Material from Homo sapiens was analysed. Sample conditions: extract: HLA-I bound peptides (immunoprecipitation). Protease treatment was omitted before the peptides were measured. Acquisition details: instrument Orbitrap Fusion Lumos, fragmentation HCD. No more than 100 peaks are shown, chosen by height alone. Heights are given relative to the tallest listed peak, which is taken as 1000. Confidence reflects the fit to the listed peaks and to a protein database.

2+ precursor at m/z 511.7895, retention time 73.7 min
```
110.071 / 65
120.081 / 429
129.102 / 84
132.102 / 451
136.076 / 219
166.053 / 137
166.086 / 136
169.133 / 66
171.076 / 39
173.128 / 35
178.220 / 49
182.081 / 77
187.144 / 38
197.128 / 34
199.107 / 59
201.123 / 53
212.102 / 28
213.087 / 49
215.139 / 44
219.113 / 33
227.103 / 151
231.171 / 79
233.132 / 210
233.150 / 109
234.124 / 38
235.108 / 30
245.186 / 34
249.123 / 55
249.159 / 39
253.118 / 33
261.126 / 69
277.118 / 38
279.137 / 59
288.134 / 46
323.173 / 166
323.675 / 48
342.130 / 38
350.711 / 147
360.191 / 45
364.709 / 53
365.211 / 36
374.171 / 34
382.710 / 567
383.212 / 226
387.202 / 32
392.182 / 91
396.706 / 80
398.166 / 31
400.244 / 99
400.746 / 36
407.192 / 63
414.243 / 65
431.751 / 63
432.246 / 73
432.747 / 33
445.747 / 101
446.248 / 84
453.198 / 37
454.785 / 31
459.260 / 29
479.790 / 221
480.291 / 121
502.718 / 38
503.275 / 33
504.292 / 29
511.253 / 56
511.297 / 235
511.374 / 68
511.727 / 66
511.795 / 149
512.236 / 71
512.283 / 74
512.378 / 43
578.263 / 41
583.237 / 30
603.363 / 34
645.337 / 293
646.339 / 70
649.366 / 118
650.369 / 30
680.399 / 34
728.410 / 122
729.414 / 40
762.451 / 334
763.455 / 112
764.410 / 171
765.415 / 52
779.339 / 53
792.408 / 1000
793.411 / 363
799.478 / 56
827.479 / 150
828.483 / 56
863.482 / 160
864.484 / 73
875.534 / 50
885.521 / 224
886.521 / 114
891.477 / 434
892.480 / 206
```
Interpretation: M[Oxidation]IIRDFVL (0.99)
Error: +1.4 ppm
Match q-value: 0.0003
From protein: Sorting nexin-19 (SNX19, Q92543)
Position in protein: 108-115
Organism: Homo sapiens
Precursor neutral mass: 1021.564 Da
Residues whose order the peaks leave open: R4-D5
Matched peaks: immonium F (120.081) | y1+ (132.102) | b2-CH4SO+ (197.128) | y2+ (231.171) | a2+ (233.132) | b2+ (261.126) | b5++ (323.173) | b5++ iso1 (323.675) | b6++ (396.706) | p-CH4SO++ (479.790) | p-CH4SO++ iso1 (480.291) | p-NH3++ (503.275) | b5+ (645.337) | b5+ iso1 (646.339) | y5+ (649.366) | y5+ iso1 (650.369) | b6-CH4SO+ (728.410) | b6-CH4SO+ iso1 (729.414) | y6+ (762.451) | y6+ iso1 (763.455) | a6+ (764.410) | a6+ iso1 (765.415) | b6+ (792.408) | b6+ iso1 (793.411) | b7-CH4SO+ (827.479) | b7-CH4SO+ iso1 (828.483) | a7+ (863.482) | a7+ iso1 (864.484) | y7+ (875.534) | b7+ (891.477) | b7+ iso1 (892.480)